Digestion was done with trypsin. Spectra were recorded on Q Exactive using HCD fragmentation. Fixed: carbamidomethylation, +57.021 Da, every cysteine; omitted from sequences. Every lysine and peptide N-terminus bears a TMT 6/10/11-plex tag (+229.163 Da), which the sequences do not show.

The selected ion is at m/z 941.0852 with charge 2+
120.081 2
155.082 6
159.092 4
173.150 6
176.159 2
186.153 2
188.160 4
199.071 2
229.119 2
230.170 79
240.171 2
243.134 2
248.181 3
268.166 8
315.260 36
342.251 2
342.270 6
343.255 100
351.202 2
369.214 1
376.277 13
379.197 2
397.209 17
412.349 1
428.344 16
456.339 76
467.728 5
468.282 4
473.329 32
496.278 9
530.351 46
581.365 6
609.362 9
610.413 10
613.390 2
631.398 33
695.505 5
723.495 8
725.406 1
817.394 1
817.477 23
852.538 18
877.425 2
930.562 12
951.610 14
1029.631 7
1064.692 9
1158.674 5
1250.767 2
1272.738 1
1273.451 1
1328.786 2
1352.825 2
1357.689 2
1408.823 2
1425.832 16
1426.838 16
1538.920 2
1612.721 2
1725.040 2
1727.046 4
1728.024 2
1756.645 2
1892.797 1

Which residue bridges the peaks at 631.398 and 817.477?
The separation is 186.079, consistent with tryptophan (W) at residue mass 186.079.

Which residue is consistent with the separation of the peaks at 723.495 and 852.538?
The two peaks differ by 129.043; this matches glutamate (E), residue mass 129.043.

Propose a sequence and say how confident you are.
LLPGIEVLWTGPK, probability 99%

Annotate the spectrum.
  376.277 y1
  473.329 y2
  530.351 y3
  631.398 y4
  817.477 y5
  930.562 y6
  1029.631 y7
  1158.674 y8
  1328.786 y10
  1425.832 y11
  1538.920 y12
  343.255 b1
  456.339 b2
  610.413 b4
  723.495 b5
  852.538 b6
  951.610 b7
  1064.692 b8
  1250.767 b9
  613.390 y4-H2O
  315.260 a1
  428.344 a2
  695.505 a5
  155.082 internal-PG
  229.119 internal-EV
  243.134 internal-IE
  268.166 internal-LPG
  397.209 internal-PGIE
  496.278 internal-PGIEV
  609.362 internal-PGIEVL
  159.092 Imm-W
  230.170 intact tag
  1426.838 y11+i

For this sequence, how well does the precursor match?
A theoretical m/z of 941.0843 puts the error at +0.9 ppm.

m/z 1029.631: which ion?
m/z 1029.631 is assigned as y7, that is, the last 7 residues (VLWTGPK), charge 1+.

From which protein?
Protein O-GlcNAcase (OGA, O60502), residues 241 to 253.

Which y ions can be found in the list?
y1, y2, y3, y4, y5, y6, y7, y8, y10, y11 and y12.